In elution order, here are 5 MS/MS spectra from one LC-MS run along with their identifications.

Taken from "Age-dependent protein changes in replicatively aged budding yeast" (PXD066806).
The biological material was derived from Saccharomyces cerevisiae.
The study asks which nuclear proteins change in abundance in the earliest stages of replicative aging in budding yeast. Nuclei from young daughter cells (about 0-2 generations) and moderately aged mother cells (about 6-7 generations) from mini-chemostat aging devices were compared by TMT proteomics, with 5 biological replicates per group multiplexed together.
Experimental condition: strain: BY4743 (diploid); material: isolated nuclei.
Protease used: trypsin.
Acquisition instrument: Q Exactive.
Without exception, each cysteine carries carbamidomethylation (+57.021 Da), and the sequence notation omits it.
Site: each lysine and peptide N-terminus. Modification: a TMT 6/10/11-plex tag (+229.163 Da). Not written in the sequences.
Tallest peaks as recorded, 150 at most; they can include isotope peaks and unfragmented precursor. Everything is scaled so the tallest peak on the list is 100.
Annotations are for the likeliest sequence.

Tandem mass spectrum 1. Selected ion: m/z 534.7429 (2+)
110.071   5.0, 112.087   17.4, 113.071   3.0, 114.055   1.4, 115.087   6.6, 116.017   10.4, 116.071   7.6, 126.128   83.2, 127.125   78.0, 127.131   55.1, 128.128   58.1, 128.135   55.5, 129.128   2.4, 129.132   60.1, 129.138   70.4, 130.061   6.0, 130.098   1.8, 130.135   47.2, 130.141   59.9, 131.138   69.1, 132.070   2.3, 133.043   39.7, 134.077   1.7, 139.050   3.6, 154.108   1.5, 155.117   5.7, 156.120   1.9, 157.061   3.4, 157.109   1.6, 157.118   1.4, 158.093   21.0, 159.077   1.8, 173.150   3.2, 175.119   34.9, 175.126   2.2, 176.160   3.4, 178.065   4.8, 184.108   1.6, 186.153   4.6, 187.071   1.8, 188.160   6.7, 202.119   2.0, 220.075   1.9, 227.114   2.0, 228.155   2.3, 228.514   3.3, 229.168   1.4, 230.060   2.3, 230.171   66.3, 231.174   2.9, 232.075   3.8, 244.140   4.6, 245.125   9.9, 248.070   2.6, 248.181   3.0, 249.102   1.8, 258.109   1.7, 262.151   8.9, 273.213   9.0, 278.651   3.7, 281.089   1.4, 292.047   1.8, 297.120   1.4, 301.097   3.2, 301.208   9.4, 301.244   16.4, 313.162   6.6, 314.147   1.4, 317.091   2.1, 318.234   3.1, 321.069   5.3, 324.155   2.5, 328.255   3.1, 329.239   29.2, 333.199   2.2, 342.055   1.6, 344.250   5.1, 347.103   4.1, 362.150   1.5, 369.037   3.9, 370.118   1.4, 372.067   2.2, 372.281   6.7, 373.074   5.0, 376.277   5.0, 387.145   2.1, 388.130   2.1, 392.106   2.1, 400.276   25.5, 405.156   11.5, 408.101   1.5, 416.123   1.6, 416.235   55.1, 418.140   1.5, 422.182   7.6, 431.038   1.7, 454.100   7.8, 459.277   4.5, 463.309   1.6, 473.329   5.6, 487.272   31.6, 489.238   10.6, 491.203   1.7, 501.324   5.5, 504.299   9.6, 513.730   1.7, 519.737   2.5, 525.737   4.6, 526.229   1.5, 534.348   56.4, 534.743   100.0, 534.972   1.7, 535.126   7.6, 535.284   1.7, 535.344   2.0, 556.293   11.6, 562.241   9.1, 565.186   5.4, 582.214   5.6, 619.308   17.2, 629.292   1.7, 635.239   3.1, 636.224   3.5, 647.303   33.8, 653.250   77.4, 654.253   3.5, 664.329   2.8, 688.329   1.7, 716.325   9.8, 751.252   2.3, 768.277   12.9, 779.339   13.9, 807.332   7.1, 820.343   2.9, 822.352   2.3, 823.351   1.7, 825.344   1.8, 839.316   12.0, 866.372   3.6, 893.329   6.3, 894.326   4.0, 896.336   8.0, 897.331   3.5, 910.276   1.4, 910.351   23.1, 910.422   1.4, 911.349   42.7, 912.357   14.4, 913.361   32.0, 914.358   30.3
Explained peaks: [(175.119, "y(1) +R"), (262.151, "y(2) +S"), (422.182, "y(3) +C"), (582.214, "y(4) +C"), (653.250, "y(5) +A"), (768.277, "y(6) +D"), (301.208, "b(1) +A"), (416.235, "b(2) +D"), (487.272, "b(3) +A"), (647.303, "b(4) +C"), (807.332, "b(5) +C"), (157.109, "y(1)-H2O"), (158.093, "y(1)-NH3"), (244.140, "y(2)-H2O"), (245.125, "y(2)-NH3"), (405.156, "y(3)-NH3"), (565.186, "y(4)-NH3"), (635.239, "y(5)-H2O"), (636.224, "y(5)-NH3"), (751.252, "y(6)-NH3"), (629.292, "b(4)-H2O"), (273.213, "a(1)"), (459.277, "a(3)"), (619.308, "a(4)"), (779.339, "a(5)"), (525.737, "p-H2O(2+)"), (526.229, "p-NH3(2+)"), (534.743, "p(2+)"), (347.103, "DAC internal"), (392.106, "ACC internal"), (408.101, "CCS internal"), (112.087, "immonium R-NH3"), (133.043, "immonium C(cam)"), (230.171, "cleaved tag"), (126.128, "reporter ion"), (127.125, "reporter ion"), (127.131, "reporter ion"), (128.128, "reporter ion"), (128.135, "reporter ion"), (129.128, "reporter ion"), (129.132, "reporter ion"), (129.138, "reporter ion"), (130.135, "reporter ion"), (130.141, "reporter ion"), (131.138, "reporter ion"), (231.174, "cleaved tag iso1"), (654.253, "y(5) iso1")]
Plausible peptides:
#1 ADACCSR, 99%

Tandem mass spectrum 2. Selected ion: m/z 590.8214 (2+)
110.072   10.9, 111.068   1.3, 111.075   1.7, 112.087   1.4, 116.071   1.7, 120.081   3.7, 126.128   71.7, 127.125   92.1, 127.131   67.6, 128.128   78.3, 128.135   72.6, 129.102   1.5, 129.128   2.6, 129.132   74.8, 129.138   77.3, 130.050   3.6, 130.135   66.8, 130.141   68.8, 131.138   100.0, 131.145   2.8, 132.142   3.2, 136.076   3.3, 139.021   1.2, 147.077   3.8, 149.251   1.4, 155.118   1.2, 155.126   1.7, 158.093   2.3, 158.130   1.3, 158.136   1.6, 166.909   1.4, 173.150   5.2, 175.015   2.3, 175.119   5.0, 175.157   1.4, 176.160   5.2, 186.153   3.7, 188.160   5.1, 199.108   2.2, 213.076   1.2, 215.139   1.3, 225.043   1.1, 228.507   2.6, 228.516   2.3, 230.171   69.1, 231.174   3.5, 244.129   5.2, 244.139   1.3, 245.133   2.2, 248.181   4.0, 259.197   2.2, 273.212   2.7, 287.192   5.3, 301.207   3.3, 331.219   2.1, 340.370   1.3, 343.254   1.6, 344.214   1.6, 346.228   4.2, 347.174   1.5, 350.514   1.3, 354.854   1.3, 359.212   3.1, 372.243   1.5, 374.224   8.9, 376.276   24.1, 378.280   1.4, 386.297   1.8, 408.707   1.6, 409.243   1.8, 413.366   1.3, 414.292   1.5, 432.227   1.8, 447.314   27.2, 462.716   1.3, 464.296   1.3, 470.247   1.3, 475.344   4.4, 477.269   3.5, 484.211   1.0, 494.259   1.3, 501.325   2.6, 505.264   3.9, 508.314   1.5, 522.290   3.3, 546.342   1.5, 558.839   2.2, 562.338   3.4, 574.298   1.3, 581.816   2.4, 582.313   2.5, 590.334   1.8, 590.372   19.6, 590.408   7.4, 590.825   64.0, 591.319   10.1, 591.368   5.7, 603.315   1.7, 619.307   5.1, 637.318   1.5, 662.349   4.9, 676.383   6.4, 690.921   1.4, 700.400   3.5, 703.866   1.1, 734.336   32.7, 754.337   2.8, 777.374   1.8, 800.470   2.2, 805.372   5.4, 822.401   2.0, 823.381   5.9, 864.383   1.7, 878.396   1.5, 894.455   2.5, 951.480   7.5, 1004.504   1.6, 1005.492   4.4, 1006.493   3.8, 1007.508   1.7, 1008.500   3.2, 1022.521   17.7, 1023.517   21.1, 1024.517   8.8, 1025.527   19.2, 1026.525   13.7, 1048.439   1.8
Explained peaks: [(376.276, "y(1) +K"), (447.314, "y(2) +A"), (562.338, "y(3) +D"), (676.383, "y(4) +N"), (894.455, "y(6) +SM"), (287.192, "b(1) +G"), (374.224, "b(2) +S"), (505.264, "b(3) +M"), (619.307, "b(4) +N"), (734.336, "b(5) +D"), (805.372, "b(6) +A"), (259.197, "a(1)"), (346.228, "a(2)"), (477.269, "a(3)"), (777.374, "a(6)"), (581.816, "p-H2O(2+)"), (582.313, "p-NH3(2+)"), (590.825, "p(2+)"), (230.171, "cleaved tag"), (126.128, "reporter ion"), (127.125, "reporter ion"), (127.131, "reporter ion"), (128.128, "reporter ion"), (128.135, "reporter ion"), (129.128, "reporter ion"), (129.132, "reporter ion"), (129.138, "reporter ion"), (130.135, "reporter ion"), (130.141, "reporter ion"), (131.138, "reporter ion"), (131.145, "reporter ion"), (132.142, "reporter ion iso1"), (231.174, "cleaved tag iso1")]
Plausible peptides:
#1 GSMNDAK, 98%

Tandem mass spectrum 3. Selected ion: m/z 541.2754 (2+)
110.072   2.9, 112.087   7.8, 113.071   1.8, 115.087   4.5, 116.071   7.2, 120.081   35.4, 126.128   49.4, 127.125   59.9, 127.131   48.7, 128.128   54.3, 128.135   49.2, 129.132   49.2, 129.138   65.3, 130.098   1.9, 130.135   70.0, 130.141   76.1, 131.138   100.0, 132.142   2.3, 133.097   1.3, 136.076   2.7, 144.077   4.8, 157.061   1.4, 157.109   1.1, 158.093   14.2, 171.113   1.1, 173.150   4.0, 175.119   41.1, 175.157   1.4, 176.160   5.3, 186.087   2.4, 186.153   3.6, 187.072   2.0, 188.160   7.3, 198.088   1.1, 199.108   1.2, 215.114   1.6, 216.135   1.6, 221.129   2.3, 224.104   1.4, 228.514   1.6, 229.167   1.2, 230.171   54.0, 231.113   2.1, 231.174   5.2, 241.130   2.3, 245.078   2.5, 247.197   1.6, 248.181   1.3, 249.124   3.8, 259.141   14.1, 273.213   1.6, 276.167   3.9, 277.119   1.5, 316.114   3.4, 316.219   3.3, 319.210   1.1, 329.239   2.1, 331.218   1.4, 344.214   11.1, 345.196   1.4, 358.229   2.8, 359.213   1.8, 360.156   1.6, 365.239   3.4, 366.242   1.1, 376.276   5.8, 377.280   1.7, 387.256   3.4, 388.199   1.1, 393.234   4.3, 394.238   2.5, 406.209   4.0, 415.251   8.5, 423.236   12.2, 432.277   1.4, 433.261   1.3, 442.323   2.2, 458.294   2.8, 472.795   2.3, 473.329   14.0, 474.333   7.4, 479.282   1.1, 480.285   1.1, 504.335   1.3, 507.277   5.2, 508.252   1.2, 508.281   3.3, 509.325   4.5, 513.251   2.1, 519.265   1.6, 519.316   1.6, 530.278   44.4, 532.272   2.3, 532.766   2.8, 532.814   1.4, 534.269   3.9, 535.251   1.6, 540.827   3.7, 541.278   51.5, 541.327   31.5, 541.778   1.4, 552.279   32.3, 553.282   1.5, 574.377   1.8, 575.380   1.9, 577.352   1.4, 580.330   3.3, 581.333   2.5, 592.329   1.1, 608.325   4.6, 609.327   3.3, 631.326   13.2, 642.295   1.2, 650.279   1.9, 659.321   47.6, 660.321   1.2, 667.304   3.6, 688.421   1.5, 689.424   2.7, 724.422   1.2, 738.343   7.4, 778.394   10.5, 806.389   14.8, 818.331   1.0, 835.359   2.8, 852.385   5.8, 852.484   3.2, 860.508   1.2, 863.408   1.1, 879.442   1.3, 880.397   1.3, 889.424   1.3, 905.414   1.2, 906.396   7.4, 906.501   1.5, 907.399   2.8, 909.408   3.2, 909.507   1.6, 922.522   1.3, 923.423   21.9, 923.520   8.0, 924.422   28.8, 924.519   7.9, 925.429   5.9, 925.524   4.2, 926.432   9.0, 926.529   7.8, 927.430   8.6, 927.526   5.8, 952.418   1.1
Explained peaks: [(175.119, "y(1) +R"), (276.167, "y(2) +T"), (423.236, "y(3) +F"), (552.279, "y(4) +E"), (667.304, "y(5) +D"), (738.343, "y(6) +A"), (344.214, "b(1) +N"), (415.251, "b(2) +A"), (530.278, "b(3) +D"), (659.321, "b(4) +E"), (806.389, "b(5) +F"), (157.109, "y(1)-H2O"), (158.093, "y(1)-NH3"), (259.141, "y(2)-NH3"), (406.209, "y(3)-NH3"), (534.269, "y(4)-H2O"), (535.251, "y(4)-NH3"), (650.279, "y(5)-NH3"), (513.251, "b(3)-NH3"), (642.295, "b(4)-NH3"), (889.424, "b(6)-H2O"), (316.219, "a(1)"), (387.256, "a(2)"), (631.326, "a(4)"), (778.394, "a(5)"), (532.272, "p-H2O(2+)"), (532.766, "p-NH3(2+)"), (541.278, "p(2+)"), (187.072, "AD internal"), (221.129, "FT-CO internal"), (231.113, "FT-H2O internal"), (245.078, "DE internal"), (249.124, "FT internal"), (277.119, "EF internal"), (316.114, "ADE internal"), (112.087, "immonium R-NH3"), (120.081, "immonium F"), (230.171, "cleaved tag"), (126.128, "reporter ion"), (127.125, "reporter ion"), (127.131, "reporter ion"), (128.128, "reporter ion"), (128.135, "reporter ion"), (129.132, "reporter ion"), (129.138, "reporter ion"), (130.135, "reporter ion"), (130.141, "reporter ion"), (131.138, "reporter ion"), (132.142, "reporter ion iso1"), (231.174, "cleaved tag iso1"), (541.778, "p(2+) iso1"), (553.282, "y(4) iso1"), (660.321, "b(4) iso1")]
Plausible peptides:
#1 NADEFTR, 99%

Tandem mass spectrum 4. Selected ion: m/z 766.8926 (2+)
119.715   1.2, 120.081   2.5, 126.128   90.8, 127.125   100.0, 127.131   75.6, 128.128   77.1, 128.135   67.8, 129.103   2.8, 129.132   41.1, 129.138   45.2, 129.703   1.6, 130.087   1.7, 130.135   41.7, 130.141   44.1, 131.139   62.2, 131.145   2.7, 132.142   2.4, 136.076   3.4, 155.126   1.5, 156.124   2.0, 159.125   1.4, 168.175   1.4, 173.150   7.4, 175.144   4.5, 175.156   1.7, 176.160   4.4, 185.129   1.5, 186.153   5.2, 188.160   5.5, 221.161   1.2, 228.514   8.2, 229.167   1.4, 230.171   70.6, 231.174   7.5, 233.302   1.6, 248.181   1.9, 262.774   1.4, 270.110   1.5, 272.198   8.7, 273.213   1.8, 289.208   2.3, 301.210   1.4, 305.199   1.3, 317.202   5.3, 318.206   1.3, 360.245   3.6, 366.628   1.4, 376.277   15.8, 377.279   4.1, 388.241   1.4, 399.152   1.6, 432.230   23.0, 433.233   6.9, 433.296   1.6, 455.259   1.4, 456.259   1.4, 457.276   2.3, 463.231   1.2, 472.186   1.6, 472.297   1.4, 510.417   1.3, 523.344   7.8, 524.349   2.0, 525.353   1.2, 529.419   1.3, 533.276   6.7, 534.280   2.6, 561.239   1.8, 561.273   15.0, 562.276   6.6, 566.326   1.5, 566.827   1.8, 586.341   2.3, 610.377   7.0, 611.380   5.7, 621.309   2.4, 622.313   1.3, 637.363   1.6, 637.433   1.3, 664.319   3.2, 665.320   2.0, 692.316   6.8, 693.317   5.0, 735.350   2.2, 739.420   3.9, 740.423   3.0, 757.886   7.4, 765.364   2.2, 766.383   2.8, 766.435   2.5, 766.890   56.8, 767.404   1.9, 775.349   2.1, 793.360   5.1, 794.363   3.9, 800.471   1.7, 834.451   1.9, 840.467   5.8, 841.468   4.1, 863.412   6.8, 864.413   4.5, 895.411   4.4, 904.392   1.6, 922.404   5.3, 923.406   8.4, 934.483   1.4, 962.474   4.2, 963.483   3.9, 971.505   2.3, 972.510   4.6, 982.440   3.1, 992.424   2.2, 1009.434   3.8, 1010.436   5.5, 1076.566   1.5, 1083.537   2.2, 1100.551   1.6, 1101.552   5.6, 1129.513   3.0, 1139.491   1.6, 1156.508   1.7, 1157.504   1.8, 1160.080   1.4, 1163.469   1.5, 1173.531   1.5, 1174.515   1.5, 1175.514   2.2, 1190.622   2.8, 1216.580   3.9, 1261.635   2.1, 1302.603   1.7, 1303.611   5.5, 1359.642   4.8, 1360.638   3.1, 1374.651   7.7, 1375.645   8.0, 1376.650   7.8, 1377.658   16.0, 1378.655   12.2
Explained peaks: [(376.277, "y(1) +K"), (523.344, "y(2) +F"), (610.377, "y(3) +S"), (739.420, "y(4) +E"), (840.467, "y(5) +T"), (971.505, "y(6) +M"), (1100.551, "y(7) +E"), (317.202, "b(1) +S"), (432.230, "b(2) +D"), (561.273, "b(3) +E"), (692.316, "b(4) +M"), (793.360, "b(5) +T"), (922.404, "b(6) +E"), (1009.434, "b(7) +S"), (1156.508, "b(8) +F"), (775.349, "b(5)-H2O"), (904.392, "b(6)-H2O"), (289.208, "a(1)"), (533.276, "a(3)"), (664.319, "a(4)"), (765.364, "a(5)"), (120.081, "immonium F"), (230.171, "cleaved tag"), (126.128, "reporter ion"), (127.125, "reporter ion"), (127.131, "reporter ion"), (128.128, "reporter ion"), (128.135, "reporter ion"), (129.132, "reporter ion"), (129.138, "reporter ion"), (130.135, "reporter ion"), (130.141, "reporter ion"), (131.139, "reporter ion"), (131.145, "reporter ion"), (132.142, "reporter ion iso1"), (231.174, "cleaved tag iso1"), (318.206, "b(1) iso1"), (377.279, "y(1) iso1"), (433.233, "b(2) iso1"), (524.349, "y(2) iso1"), (525.353, "y(2) iso2"), (534.280, "a(3) iso1"), (562.276, "b(3) iso1"), (611.380, "y(3) iso1"), (665.320, "a(4) iso1"), (693.317, "b(4) iso1"), (740.423, "y(4) iso1"), (794.363, "b(5) iso1"), (841.468, "y(5) iso1"), (923.406, "b(6) iso1"), (972.510, "y(6) iso1"), (1010.436, "b(7) iso1"), (1101.552, "y(7) iso1"), (1157.504, "b(8) iso1")]
Plausible peptides:
#1 SDEMTESFK via the M+1 peak, 99%

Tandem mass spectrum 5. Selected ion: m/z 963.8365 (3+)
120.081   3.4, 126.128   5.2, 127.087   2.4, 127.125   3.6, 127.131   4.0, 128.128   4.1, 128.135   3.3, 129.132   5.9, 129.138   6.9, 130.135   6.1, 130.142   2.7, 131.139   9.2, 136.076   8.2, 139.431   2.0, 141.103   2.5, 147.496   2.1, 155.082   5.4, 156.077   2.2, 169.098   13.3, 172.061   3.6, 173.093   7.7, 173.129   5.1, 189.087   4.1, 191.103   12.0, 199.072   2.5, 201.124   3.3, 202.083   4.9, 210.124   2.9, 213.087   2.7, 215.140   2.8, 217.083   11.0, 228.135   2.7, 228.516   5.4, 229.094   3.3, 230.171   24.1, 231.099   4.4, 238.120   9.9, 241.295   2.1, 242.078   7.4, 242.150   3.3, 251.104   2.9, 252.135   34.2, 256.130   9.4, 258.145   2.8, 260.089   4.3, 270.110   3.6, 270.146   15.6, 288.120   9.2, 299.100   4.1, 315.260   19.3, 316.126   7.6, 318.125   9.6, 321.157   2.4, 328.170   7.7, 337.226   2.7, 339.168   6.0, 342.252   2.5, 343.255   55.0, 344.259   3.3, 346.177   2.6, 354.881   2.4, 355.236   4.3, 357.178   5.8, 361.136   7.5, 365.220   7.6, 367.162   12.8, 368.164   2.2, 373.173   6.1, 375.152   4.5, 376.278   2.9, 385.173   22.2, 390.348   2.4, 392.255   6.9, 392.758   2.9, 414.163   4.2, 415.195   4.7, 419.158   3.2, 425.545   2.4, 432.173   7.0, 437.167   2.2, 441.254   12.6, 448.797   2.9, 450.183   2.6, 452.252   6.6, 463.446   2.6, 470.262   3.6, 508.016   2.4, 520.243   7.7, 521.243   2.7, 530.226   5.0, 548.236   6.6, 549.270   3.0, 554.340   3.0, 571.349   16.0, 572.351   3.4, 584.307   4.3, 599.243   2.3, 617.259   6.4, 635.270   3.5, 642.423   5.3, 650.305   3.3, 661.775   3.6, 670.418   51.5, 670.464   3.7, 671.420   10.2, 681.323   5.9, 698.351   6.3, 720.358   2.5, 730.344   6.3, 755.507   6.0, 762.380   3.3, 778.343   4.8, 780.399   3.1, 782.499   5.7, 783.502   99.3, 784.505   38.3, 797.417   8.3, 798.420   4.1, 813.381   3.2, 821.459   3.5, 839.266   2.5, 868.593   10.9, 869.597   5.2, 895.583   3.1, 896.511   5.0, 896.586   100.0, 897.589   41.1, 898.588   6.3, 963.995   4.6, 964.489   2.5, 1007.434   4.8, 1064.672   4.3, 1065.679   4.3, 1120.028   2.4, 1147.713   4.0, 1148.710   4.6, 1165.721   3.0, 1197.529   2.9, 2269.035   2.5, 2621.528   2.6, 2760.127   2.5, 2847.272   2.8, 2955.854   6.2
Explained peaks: [(191.103, "y(2) +TA"), (450.183, "y(5) +GSD"), (650.305, "y(7) +SL"), (1197.529, "y(12)"), (343.255, "b(1) +I"), (571.349, "b(3) +PM"), (670.418, "b(4) +V"), (783.502, "b(5) +L"), (896.586, "b(6) +I"), (1064.672, "b(8) +PA"), (1165.721, "b(9) +T"), (173.093, "y(2)-H2O"), (288.120, "y(3)-H2O"), (375.152, "y(4)-H2O"), (432.173, "y(5)-H2O"), (1147.713, "b(9)-H2O"), (315.260, "a(1)"), (642.423, "a(4)"), (755.507, "a(5)"), (868.593, "a(6)"), (127.087, "PG-CO internal"), (141.103, "PA-CO internal"), (155.082, "PG internal"), (169.098, "PA internal"), (173.129, "LS-CO internal"), (189.087, "DT-CO internal"), (199.072, "DT-H2O internal"), (201.124, "LS internal"), (202.083, "SN internal"), (213.087, "TE-H2O internal"), (215.140, "TL internal"), (217.083, "DT internal"), (229.094, "NN internal"), (231.099, "TE internal"), (238.120, "PGT-H2O internal"), (242.078, "GSD-H2O internal"), (251.104, "YS internal"), (252.135, "PAT-H2O internal"), (256.130, "PGT internal"), (258.145, "SLG internal"), (260.089, "GSD internal"), (270.146, "PAT internal"), (316.126, "SNN internal"), (328.170, "PMV internal"), (361.136, "GSDT internal"), (373.173, "LGSD internal"), (385.173, "PGTE internal"), (415.195, "SNNV internal"), (441.254, "PMVL internal"), (470.262, "PATLS internal"), (548.236, "PGTEY internal"), (554.340, "PMVLI internal"), (584.307, "PATLSN internal"), (635.270, "PGTEYS internal"), (136.076, "immonium Y"), (230.171, "cleaved tag"), (126.128, "reporter ion"), (127.125, "reporter ion"), (127.131, "reporter ion"), (128.128, "reporter ion"), (128.135, "reporter ion"), (129.132, "reporter ion"), (129.138, "reporter ion"), (130.135, "reporter ion"), (130.142, "reporter ion"), (131.139, "reporter ion"), (344.259, "b(1) iso1"), (572.351, "b(3) iso1"), (671.420, "b(4) iso1"), (784.505, "b(5) iso1"), (869.597, "a(6) iso1"), (897.589, "b(6) iso1"), (898.588, "b(6) iso2"), (1065.679, "b(8) iso1"), (1148.710, "b(9)-H2O iso1")]
Plausible peptides:
#1 IPMVLIPATLSNNVPGTEYSLGSDTA, 90%